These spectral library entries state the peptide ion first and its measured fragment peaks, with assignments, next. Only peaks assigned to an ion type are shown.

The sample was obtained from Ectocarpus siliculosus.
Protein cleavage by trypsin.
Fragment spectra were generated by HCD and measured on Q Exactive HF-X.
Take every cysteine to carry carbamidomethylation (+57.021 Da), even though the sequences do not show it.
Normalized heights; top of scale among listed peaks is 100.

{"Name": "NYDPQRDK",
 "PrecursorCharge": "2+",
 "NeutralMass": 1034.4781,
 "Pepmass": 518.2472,
 "peak_list": {"84.045": [2, "imm(Q-NH3)"], "84.081": [7, "imm(K-NH3)"], "87.056": [8, "a(1)"], "88.040": [13, "imm(D)"], "112.087": [3, "imm(R-NH3)"], "129.103": [15, "y(1)-H2O"], "130.087": [5, "y(1)-NH3"], "136.076": [23, "imm(Y)"], "147.113": [13, "y(1)"], "226.119": [3, "int. PQ"], "250.119": [74, "a(2)"], "261.088": [15, "b(2)-NH3"], "278.114": [30, "b(2)"], "279.099": [5, "int. YD"], "313.174": [3, "y(5)-H2O²⁺"], "322.180": [36, "y(5)²⁺"], "375.131": [2, "b(3)-H2O"], "376.117": [8, "b(3)-NH3"], "379.697": [6, "y(6)²⁺"], "393.141": [13, "b(3)"], "418.245": [3, "y(3)"], "452.223": [5, "y(7)-H2O²⁺"], "461.224": [9, "y(7)²⁺"], "497.247": [4, "int. DPQR"], "509.733": [14, "parent-NH3²⁺"], "546.304": [3, "y(4)"], "625.348": [3, "y(5)-H2O"], "626.332": [7, "y(5)-NH3"], "643.353": [100, "y(5)"], "740.366": [2, "y(6)-H2O"], "741.359": [3, "y(6)-NH3"], "758.380": [31, "y(6)"], "921.451": [3, "y(7)"]}}
Est. probability: 99%